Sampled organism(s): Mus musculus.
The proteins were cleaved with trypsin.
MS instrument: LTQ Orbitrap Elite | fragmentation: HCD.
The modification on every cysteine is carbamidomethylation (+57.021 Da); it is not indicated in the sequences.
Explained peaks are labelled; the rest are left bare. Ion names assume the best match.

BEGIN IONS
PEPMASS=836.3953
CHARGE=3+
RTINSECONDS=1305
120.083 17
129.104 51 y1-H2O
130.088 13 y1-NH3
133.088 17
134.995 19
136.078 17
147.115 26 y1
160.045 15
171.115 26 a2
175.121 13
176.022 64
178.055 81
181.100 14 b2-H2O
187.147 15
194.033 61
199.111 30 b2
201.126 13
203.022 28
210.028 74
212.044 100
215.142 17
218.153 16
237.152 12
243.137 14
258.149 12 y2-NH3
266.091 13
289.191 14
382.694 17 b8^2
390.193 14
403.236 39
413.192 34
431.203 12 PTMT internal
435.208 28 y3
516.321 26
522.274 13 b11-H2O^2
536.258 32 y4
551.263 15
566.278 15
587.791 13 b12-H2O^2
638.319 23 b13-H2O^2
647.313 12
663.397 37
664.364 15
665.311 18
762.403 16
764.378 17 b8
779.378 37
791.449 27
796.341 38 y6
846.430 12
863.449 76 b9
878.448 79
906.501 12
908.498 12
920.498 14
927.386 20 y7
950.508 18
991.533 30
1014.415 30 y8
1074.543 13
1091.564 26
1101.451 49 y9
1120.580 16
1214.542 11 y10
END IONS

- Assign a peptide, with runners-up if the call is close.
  {"TPVTGNHGVPTMTLSSMMETCQK": 0.90}